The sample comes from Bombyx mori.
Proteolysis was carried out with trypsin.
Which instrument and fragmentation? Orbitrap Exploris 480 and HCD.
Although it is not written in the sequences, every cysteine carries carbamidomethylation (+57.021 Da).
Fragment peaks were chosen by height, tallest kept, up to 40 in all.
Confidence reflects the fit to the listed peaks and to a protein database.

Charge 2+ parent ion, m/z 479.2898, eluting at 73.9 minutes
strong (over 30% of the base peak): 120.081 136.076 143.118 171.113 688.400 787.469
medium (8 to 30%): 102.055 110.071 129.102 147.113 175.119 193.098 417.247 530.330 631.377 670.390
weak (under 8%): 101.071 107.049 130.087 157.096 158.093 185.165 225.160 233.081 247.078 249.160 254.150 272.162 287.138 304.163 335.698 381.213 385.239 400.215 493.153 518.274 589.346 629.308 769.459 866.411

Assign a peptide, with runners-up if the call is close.
1. GLVGTIIER: 99%

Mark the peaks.
y1: 175.119
y2: 304.163
y3: 417.247
y4: 530.330
y5: 631.377
y6: 688.400
y7: 787.469
b2: 171.113
y1-NH3: 158.093
y2-NH3: 287.138
y6-H2O: 670.390
y6-H2O++: 335.698
y7-H2O: 769.459
a2: 143.118
internal-VG-CO: 129.102
internal-VG: 157.096
internal-GTI-H2O: 254.150
internal-GTI: 272.162
E immonium: 102.055

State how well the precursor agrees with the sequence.
We calculate m/z 479.2900, so the error is -0.5 ppm.